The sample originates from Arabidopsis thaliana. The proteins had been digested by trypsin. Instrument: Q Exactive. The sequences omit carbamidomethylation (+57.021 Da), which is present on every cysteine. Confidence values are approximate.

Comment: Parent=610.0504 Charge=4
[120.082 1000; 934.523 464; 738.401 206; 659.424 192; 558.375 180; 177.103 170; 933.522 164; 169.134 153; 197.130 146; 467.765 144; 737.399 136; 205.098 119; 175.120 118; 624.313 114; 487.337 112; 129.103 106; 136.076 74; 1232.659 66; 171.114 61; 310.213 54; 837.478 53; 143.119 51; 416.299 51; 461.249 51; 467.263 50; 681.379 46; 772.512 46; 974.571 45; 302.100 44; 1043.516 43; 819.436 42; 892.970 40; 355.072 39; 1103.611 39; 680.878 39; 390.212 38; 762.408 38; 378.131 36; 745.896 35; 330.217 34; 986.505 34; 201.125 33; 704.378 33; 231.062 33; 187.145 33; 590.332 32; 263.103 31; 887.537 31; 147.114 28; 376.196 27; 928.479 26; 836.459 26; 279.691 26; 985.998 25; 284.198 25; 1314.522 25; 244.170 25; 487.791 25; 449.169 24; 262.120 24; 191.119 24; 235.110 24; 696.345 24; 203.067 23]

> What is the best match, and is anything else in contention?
{"FGFDDAFNYKEESDLTAALKR": 0.99}

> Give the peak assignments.
175.120 -> y1; 416.299 -> y3; 487.337 -> y4; 244.170 -> y4 2+; 558.375 -> y5; 279.691 -> y5 2+; 659.424 -> y6; 330.217 -> y6 2+; 772.512 -> y7; 887.537 -> y8; 974.571 -> y9; 487.791 -> y9 2+; 1103.611 -> y10; 1232.659 -> y11; 680.878 -> y12 2+; 762.408 -> y13 2+; 819.436 -> y14 2+; 892.970 -> y15 2+; 928.479 -> y16 2+; 985.998 -> y17 2+; 1043.516 -> y18 2+; 205.098 -> b2; 177.103 -> a2; 203.067 -> int. SD; 231.062 -> int. DD; 235.110 -> int. FD-CO; 262.120 -> int. FN; 263.103 -> int. FD; 302.100 -> int. DDA; 378.131 -> int. FDD; 449.169 -> int. FDDA; 120.082 -> F immonium; 136.076 -> Y immonium; 681.379 -> y12 2+ M+1; 986.505 -> y17 2+ M+1

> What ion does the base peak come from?
The annotation at m/z 120.082 is F immonium, which stands for the immonium ion of phenylalanine.

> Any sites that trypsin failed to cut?
The missed-cleavage count is 2, with no cut after K10 and K20.

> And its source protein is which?
NADPH-dependent oxidoreductase 2-alkenal reductase (AER, Q39172), residues 200 to 220 (other genes whose proteins hold it: 1).

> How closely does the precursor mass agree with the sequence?
The mass error is +5.2 ppm, as the calculated m/z is 610.0472.